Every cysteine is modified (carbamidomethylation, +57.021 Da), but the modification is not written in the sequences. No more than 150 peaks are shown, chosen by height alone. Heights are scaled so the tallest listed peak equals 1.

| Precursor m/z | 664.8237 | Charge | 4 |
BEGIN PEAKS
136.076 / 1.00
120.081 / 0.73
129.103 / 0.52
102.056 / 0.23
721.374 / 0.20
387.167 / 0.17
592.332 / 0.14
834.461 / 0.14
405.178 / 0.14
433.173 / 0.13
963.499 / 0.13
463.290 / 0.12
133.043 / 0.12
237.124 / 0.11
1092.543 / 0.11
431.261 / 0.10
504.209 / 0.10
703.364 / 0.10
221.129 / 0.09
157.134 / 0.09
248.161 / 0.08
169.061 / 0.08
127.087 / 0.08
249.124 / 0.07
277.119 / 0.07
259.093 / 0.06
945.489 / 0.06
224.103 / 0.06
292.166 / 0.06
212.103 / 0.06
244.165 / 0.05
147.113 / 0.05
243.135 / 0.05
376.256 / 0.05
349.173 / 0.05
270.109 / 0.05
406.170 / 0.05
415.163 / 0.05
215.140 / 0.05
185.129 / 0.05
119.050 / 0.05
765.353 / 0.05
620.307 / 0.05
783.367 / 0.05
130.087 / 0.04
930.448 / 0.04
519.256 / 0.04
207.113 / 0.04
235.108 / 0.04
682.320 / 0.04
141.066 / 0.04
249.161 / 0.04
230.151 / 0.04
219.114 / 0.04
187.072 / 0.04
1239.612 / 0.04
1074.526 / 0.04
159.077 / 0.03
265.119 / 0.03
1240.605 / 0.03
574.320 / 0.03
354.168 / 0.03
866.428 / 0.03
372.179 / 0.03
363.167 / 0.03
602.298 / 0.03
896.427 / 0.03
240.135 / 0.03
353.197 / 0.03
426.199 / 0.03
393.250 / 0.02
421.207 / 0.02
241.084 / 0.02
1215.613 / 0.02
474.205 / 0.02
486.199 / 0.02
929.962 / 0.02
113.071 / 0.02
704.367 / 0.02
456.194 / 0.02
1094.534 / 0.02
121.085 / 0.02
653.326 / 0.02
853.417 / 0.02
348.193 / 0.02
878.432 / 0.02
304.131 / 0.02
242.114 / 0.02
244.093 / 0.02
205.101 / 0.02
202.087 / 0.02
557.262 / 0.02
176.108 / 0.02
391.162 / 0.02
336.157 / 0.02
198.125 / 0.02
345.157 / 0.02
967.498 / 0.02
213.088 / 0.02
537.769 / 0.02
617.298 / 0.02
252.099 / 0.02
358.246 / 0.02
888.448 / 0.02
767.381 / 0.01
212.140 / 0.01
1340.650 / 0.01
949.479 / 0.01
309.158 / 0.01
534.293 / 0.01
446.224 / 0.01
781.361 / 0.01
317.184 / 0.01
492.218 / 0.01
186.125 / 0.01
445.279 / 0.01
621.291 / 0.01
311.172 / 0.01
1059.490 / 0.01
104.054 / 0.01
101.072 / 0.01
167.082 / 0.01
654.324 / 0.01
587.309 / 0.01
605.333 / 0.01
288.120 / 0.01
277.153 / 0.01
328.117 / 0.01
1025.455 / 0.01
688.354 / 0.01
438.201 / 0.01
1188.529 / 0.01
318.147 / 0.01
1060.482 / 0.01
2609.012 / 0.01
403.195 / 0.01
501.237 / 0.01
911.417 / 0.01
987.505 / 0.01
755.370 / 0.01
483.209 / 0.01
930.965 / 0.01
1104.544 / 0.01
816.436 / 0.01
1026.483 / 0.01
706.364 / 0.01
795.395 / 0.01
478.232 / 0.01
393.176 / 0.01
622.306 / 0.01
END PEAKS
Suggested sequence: EGTYAIYKEGGFTFEELEESKTK
Confidence: very strong
Lower-ranked matches: nothing close
Formula: C120H178N26O42 | Monoisotopic mass: 2655.2592 Da | Precursor mass error: +2.4 ppm | Source protein: Glutamate dehydrogenase (gluD, A0A0B7GUB4) | Position in protein: 248-270 | Precursor neutral mass: 2655.266 Da
Explained peaks: a1 102.056, immonium F 120.081, immonium F isotope 121.085, y1-18 129.103, y1-17 130.087, immonium Y 136.076, y1 147.113, int(AI-28) 157.134, a2 159.077, b2-18 169.061, int(AI) 185.129, b2 187.072, int(YA-28) 207.113, int(EL-28) 215.140, int(FT-28) 221.129, y2-18 230.151, int(YA) 235.108, int(TY-28) 237.124, int(EE-18) 241.084, int(EL) 243.135, int(EGG) 244.093, y2 248.161, int(FT) 249.124, int(IY-28) 249.161, int(EE) 259.093, int(TY) 265.119, b3-18 270.109, int(FE) 277.119, int(IY) 277.153, b3 288.120, int(YK) 292.166, int(SKT) 317.184, int(TYA-18) 318.147, int(TYA) 336.157, int(YAI) 348.193, int(EEL-18) 354.168, y3-18 358.246, int(GGFT) 363.167, int(EEL) 372.179, y3 376.256, int(EGGF) 391.162, int(GTYA) 393.176, int(YKE-18) 403.195, int(YKE) 421.207, b4-18 433.173, y4-18 445.279, int(ESKT) 446.224, y4 463.290, int(YKEG) 478.232, b5-18 504.209, b9-18(2+) 519.256, int(IYKE) 534.293, y9-18(2+) 537.769, y5-18 574.320, y5 592.332, b6-18 617.298, y10(2+) 620.307, y6-18 703.364, y6-18 isotope 704.367, y6 721.374, y7 834.461, y16(2+) 929.962, y8-18 945.489, y8 963.499, y9-18 1074.526, y9 1092.543, y10 1239.612, y10 isotope 1240.605, y11 1340.650

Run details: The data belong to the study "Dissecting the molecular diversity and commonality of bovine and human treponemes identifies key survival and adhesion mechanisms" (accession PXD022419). Experimental condition: material: cell pellet. Proteins were digested with trypsin. Spectrometer: Q Exactive.